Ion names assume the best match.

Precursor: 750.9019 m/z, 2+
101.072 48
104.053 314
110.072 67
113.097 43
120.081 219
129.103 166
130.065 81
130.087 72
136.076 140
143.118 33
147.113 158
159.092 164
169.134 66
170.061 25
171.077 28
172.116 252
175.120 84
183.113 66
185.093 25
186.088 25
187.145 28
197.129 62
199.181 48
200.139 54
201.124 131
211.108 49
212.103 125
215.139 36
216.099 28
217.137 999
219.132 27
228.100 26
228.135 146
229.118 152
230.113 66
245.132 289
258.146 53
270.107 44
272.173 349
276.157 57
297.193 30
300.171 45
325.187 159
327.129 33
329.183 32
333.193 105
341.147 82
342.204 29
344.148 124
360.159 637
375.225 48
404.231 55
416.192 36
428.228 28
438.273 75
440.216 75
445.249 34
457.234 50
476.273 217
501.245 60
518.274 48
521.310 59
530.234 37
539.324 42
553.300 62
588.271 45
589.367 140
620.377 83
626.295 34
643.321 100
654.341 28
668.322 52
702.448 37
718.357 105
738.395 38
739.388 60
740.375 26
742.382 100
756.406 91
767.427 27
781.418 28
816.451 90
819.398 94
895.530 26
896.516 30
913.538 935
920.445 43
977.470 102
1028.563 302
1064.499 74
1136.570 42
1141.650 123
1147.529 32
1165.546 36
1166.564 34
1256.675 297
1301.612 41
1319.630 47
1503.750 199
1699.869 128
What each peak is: immonium M (104.053); y1-H2O (129.103); y1-NH3 (130.087); y1 (147.113); int TV-H2O (183.113); int LT-CO (187.145); int LT-H2O (197.129); int NI-CO (200.139); int TV (201.124); int PN (212.103); int LT (215.139); a2 (217.137); int NI (228.135); int LD (229.118); b2 (245.132); y2-H2O (258.146); y2 (276.157); int PNI (325.187); int DPN (327.129); int LDL (342.204); int DLD (344.148); b3 (360.159); y3 (375.225); int PNIL (438.273); int LDPN (440.216); int LDLD (457.234); y4 (476.273); int PNILT (539.324); b5 (588.271); y6 (702.448); y8-H2O (895.530); y8-NH3 (896.516); y8 (913.538); y9 (1028.563); y10 (1141.650); y11 (1256.675)
Match: MLDLDPNILTVEK, 99%
Modifications: none
Calculated mass: 1499.7905 Da
Precursor error: -0.9 ppm
Matched intensity: 58%
Bond coverage: 9 of 12
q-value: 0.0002
Protein: Plasma membrane ATPase (Tb10.389.1170, Q388Z2)
Taxon: Trypanosoma brucei
Observed mass: 1499.789 Da

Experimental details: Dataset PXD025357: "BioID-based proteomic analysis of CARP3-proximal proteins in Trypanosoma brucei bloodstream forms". Organism: Trypanosoma brucei. Recorded for this sample: material: cells; time: bloodstream form. Protein cleavage by trypsin. Analysis was carried out on Q Exactive. Fragment m/z values are singly charged equivalents where a charge could be assigned, and as recorded otherwise.